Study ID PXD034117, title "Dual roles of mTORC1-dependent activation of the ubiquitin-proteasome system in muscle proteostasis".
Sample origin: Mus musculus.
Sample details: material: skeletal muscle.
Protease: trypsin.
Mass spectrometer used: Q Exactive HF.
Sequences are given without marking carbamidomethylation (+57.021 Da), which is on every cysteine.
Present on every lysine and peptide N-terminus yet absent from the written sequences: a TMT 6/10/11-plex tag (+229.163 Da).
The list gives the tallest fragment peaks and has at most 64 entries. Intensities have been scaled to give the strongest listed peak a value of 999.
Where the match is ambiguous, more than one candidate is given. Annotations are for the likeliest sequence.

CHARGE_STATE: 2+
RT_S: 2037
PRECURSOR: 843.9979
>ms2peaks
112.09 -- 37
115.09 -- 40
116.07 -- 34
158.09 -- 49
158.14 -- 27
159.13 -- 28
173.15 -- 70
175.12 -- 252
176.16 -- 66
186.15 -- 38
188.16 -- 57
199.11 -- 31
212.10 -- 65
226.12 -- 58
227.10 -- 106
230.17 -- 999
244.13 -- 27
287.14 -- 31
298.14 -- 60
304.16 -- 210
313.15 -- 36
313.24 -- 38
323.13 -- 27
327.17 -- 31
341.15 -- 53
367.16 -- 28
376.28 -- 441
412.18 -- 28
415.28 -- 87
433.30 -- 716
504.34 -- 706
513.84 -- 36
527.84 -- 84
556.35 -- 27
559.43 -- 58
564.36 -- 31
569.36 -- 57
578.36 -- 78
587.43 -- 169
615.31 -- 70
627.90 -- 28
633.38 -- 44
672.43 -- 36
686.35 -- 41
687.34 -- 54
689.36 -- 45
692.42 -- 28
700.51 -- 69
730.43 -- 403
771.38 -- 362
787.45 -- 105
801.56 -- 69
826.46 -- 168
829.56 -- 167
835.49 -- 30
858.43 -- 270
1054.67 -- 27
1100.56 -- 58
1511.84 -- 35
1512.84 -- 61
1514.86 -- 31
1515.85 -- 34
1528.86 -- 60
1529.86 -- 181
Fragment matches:
  112.09 imm(R-NH3)
  158.09 y1-NH3
  175.12 y1
  230.17 intact tag
  287.14 y2-NH3
  304.16 y2
  327.17 PQT internal
  527.84 b5++
  559.43 a1
  569.36 b6-H2O++
  578.36 b6++
  587.43 b1
  615.31 y5-H2O
  627.90 b7++
  692.42 b8++
  700.51 b2
  801.56 a3
  829.56 b3
  835.49 p-NH3++
  858.43 y7
  1054.67 b5
  1100.56 y9
Sequences that fit:
#1 KLEPQTVEER - 0.99
Modified residues: only the fixed ones | Calculated monoisotopic mass: 1685.9718 Da | Intensity explained: 38% | Bonds covered: 8 of 9 | Source protein: Obscurin (Obscn, A2AAJ9) | Residues: 2426-2435 | Species: Mus musculus | Measured neutral mass: 1685.981 Da | Order taken from the database: P4-Q5